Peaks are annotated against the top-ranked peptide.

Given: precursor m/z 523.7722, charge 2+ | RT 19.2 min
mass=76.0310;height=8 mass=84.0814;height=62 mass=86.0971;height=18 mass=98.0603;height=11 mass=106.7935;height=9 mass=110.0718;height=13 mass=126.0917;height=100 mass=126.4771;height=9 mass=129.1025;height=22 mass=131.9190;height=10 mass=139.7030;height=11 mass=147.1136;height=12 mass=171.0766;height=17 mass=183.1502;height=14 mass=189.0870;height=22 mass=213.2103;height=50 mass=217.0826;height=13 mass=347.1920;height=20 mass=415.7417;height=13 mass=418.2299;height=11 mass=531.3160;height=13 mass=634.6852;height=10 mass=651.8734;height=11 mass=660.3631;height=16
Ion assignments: Imm-K(ac)-NH3 at 126.0917, Imm-K-NH3 at 84.0814, a2 at 189.0870, y1-H2O at 129.1025, y3 at 347.1920, Imm-L/I at 86.0971, y6 at 660.3631, b2 at 217.0826, y7^2 at 415.7417, y5 at 531.3160, y1 at 147.1136, y4 at 418.2299
Candidate sequences:
  SEK(ac)ELAAEK (0.99)
Observed mass: 1045.530 Da

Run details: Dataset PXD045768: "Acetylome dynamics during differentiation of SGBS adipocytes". Organism: Homo sapiens. Experimental condition: strain: SGBS; material: differentiating adipocytes (cells); treatment: adipogenic differentiation; extract: acetyl-lysine immunoaffinity enriched peptides. Digestion of the proteins employed trypsin. Instrument for these spectra: Q Exactive HF.